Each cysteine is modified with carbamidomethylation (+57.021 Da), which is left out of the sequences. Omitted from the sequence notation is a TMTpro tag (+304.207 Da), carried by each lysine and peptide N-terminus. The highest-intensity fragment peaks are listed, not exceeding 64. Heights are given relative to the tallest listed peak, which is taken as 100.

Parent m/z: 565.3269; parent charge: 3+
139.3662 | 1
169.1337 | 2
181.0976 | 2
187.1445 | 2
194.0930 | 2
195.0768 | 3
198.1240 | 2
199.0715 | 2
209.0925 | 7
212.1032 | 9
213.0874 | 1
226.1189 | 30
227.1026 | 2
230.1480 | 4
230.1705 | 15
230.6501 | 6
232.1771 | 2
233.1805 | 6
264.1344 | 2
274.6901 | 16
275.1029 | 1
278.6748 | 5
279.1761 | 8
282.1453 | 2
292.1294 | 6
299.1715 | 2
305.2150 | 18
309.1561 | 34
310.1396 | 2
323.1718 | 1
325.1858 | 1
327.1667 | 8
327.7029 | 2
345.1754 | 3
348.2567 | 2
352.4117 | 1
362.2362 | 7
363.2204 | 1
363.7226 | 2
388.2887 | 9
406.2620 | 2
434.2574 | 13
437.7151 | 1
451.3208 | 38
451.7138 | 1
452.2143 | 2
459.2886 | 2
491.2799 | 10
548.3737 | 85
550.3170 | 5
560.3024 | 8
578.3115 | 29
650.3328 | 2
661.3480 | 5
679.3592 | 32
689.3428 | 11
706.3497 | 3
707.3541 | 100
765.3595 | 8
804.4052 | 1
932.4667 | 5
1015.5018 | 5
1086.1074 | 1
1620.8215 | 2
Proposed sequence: EGSEPQTLPK
Confidence: firm
Elemental formula: C62[13C]14H126N14[15N]4O24; Calculated mass: 1692.9543 Da; Mass error: +2.7 ppm; Backbone bonds with an ion: 8 of 9; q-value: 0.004; Protein match: Calpastatin (Cast, P27321); Residues: 94-103; Protein's organism: Rattus norvegicus
Marked peaks: 451.3208 = y1 +K; 548.3737 = y2 +P; 274.6901 = y2++; 434.2574 = b1 +E; 491.2799 = b2 +G; 578.3115 = b3 +S; 707.3541 = b4 +E; 804.4052 = b5 +P; 932.4667 = b6 +Q; 560.3024 = b3-H2O; 689.3428 = b4-H2O; 1015.5018 = b7-H2O; 406.2620 = a1; 550.3170 = a3; 679.3592 = a4; 198.1240 = int. PQ-CO; 209.0925 = int. EP-H2O; 226.1189 = int. PQ; 227.1026 = int. EP; 309.1561 = int. PQT-H2O; 327.1667 = int. PQT; 305.2150 = whole tag

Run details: Organism: Rattus norvegicus. The sample: material: whole brain. The digest was prepared with trypsin. Mass spectrometer: Orbitrap Fusion. Fragmentation method: HCD.